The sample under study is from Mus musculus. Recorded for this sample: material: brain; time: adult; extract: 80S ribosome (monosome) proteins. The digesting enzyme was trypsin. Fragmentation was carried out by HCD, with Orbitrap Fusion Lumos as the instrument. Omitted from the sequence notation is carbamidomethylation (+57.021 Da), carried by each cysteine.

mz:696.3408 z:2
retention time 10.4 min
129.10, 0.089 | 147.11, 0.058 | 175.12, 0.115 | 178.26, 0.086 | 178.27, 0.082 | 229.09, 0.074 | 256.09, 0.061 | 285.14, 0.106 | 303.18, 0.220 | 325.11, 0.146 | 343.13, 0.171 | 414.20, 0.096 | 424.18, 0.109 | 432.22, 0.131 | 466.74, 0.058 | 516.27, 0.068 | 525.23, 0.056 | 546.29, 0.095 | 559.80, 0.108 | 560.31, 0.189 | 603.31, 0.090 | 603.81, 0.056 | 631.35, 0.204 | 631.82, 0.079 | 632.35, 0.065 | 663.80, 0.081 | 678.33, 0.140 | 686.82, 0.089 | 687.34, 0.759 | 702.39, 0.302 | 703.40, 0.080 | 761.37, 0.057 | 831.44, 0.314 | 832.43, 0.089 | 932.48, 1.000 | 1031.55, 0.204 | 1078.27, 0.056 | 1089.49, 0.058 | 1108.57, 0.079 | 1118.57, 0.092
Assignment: EGSSVTEAAKEQR
Match confidence: 0.99
Cleavages seen: 12 of 12; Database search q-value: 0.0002; Protein match: Band 4.1-like protein 3 (Epb41l3, Q9WV92); Location: 737-749; Protein's organism: Mus musculus; Observed mass: 1390.667 Da
Peak annotations: 175.12 (y1); 256.09 (b3-H2O); 303.18 (y2); 343.13 (b4-H2O); 432.22 (y3); 466.74 (y8++); 516.27 (y9++); 559.80 (y10++); 560.31 (y4); 603.31 (y11++); 631.35 (y5); 631.82 (y12++); 687.34 (precursor-H2O++); 702.39 (y6); 831.44 (y7); 932.48 (y8); 1031.55 (y9); 1089.49 (b11); 1118.57 (y10)